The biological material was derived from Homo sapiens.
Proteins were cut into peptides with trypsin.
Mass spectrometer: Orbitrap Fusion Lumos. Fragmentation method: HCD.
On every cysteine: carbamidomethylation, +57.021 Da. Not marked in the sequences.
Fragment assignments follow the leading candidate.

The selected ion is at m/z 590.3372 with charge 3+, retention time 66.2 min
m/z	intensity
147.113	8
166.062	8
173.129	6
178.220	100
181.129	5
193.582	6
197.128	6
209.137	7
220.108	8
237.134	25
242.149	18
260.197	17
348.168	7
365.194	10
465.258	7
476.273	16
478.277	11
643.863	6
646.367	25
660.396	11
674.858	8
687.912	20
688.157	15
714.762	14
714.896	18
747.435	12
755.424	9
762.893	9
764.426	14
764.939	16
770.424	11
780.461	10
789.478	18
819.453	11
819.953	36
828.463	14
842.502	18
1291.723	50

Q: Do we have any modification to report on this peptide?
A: Yes. The peptide carries the following: a diglycine remnant of ubiquitin on K7.

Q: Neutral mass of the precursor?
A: A neutral mass of 1767.990 Da follows from (m/z − 1.00728) × 3.

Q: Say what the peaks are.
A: y1 147.113, VH internal 237.134, b2 242.149, y2 260.197, QVH internal 365.194, y4 476.273, b4 478.277, y10^2+ 646.367, y11^2+ 714.896, y12-H2O^2+ 755.424, y12^2+ 764.426, y7 789.478, y13-H2O^2+ 819.453, y13-NH3^2+ 819.953, y13^2+ 828.463, y10 1291.723

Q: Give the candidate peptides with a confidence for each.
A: IQVHPYK[GG]SILSELK, 99%

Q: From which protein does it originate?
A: Xaa-Pro aminopeptidase 1 (XPNPEP1, Q9NQW7), residues 263 to 276.

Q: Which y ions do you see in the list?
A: y1, y2, y4, y7, y10, y11, y12 and y13.

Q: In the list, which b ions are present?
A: b2 and b4.

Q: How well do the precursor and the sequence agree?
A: Theoretical m/z 590.3367; mass error +0.8 ppm.